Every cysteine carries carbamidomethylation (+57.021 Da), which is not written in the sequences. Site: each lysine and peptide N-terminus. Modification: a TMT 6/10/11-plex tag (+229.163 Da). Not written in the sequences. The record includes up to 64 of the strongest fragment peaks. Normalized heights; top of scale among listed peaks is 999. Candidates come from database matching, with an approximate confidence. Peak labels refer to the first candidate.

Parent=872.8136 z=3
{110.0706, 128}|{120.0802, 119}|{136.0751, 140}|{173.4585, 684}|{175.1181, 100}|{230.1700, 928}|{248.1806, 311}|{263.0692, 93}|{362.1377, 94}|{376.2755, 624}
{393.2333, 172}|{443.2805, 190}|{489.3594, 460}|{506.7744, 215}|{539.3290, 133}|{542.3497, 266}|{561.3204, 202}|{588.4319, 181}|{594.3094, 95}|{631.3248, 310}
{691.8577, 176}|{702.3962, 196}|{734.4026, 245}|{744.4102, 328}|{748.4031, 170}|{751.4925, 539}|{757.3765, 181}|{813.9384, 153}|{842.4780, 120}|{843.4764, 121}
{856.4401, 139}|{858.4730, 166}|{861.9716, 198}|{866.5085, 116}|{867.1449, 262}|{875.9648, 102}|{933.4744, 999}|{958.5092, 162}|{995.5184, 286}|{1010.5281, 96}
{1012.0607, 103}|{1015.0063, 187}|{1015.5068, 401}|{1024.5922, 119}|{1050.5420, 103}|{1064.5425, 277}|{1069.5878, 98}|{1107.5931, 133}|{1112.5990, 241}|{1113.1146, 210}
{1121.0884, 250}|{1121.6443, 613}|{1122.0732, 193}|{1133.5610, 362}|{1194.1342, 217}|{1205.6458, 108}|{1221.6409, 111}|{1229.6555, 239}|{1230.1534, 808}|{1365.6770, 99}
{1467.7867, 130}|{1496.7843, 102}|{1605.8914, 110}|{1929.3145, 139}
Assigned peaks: 376.2755 y1 +K, 489.3594 y2 +L, 588.4319 y3 +V, 751.4925 y4 +Y, 866.5085 y5 +D, 1024.5922 y7 +GT, 1121.6443 y8 +P, 561.3204 y8++, 1012.0607 y15++, 1112.5990 y17++ +SN, 393.2333 b1 +Y, 594.3094 b3 +SN, 757.3765 b4 +Y, 856.4401 b5 +V, 506.7744 b6++ +R, 691.8577 b9++ +PIC, 748.4031 b10++ +L, 875.9648 b13++ +PGT, 933.4744 b14++ +D, 1015.0063 b15++ +Y, 1064.5425 b16++ +V, 1121.0884 b17++ +L, 995.5184 b6-NH3, 1205.6458 b8-NH3, 1365.6770 b9-NH3, 867.1449 p-NH3+++, 136.0751 Y immonium, 230.1700 cleaved tag, 1015.5068 b15++ iso1
Candidate sequences:
1. YSNYVRPICLPGTDYVLK	firm
Modifications: only the fixed ones
Molecular formula: C115[13C]8H192N26[15N]2O32S
Calculated mass: 2615.4187 Da
Mass error: +0.1 ppm
Cleavages seen: 13 of 17
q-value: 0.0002
From protein: Probable threonine protease PRSS50 (PRSS50, Q9UI38)
Residues: 218-235

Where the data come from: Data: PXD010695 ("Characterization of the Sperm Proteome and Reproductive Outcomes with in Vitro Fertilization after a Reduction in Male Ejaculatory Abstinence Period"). Biological source: Homo sapiens. Sample conditions: material: sperm from semen; clinical group: normal. The proteins were cleaved with trypsin. Acquisition details: instrument Orbitrap Fusion, fragmentation HCD.